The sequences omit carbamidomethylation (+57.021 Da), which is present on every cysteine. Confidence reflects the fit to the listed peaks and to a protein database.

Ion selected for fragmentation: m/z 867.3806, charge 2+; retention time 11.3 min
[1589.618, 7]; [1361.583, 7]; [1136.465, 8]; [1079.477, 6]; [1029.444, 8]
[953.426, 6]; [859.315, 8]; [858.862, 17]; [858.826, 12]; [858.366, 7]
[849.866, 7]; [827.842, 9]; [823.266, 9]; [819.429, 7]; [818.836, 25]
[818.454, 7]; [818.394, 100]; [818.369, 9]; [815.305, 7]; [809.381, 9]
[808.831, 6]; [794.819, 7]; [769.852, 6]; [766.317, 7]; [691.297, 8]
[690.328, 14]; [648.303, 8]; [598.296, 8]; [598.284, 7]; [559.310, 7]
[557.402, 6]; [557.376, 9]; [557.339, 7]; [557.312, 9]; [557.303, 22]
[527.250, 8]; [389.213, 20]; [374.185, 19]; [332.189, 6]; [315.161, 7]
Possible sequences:
#1 RSEPQPEEGS[Phospho]PAGGQK (0.90)
Modified residues: phosphorylation on S10; Molecular formula: C67H109N22O30P; Calculated mass: 1732.7418 Da; Explained intensity: 46%; Bonds covered: 6 of 15; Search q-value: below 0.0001; Protein: DNA (cytosine-5)-methyltransferase 3A (DNMT3A, Q9Y6K1); Neutral mass: 1732.747 Da
Labelled peaks:
818.394  precursor-98^2
557.303  y6
389.213  y4
858.862  precursor-17^2
598.296  b5
1136.465  y11
858.366  precursor-18^2
315.161  y3-17
1361.583  y13
332.189  y3
1079.477  b10-98
953.426  b8

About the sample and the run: Sample organism: Homo sapiens. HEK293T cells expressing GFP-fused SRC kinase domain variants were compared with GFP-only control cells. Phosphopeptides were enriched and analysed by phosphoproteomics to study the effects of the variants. The sample: strain: HEK293T; material: cell lysate; extract: TiO2 phosphopeptide enrichment. Proteolysis was carried out with trypsin.